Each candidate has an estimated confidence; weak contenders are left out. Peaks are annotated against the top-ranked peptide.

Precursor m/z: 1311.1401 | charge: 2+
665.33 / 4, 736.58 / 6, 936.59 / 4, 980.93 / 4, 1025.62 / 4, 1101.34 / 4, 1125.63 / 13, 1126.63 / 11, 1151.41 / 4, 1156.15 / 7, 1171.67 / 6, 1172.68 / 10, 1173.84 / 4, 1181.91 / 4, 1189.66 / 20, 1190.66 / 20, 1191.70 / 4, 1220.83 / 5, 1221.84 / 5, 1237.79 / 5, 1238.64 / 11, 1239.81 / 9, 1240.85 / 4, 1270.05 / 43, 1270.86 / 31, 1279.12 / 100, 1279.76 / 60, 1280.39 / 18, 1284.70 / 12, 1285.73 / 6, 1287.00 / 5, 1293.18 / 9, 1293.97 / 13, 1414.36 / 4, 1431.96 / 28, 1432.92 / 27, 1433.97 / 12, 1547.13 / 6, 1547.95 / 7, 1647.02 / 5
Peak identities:
| m/z | ion |
|---|---|
| 665.33 | y5 |
| 736.58 | y6 +A |
| 936.59 | y8 +AE |
| 1221.84 | y11 +ATL |
| 1431.96 | y13 +LP |
| 1547.13 | y14 +D |
| 1181.91 | y21++ |
| 1189.66 | b10 |
| 1171.67 | b10-H2O |
| 1172.68 | b10-NH3 |
| 1284.70 | b11-H2O |
| 1173.84 | b10-NH3 iso1 |
| 1432.92 | y13 iso1 |
| 1547.95 | y14 iso1 |
Interpretation: EERM[+15.9949]ENGIVDLPATLAEALEEFK with an M+1 precursor
Reliability: outside chance
Other possibilities: EERM[+15.9949]EN[+0.9840]GIVDLPATLAEALEEFK, outside chance

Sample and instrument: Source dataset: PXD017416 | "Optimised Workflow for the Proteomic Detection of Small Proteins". The sample derives from Bacillus subtilis subsp. subtilis str. 168. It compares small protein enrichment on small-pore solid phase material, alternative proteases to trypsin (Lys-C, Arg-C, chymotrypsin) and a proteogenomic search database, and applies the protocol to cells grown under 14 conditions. Conditions of this sample: strain: 168 trp+; material: cells (intracellular proteins); extract: Lys-C digest; method: LTQ Orbitrap Elite, CID. The peptides come from proteins digested with trypsin. Peptides were fragmented with CID. Expect fragment mass errors of up to 0.5 m/z.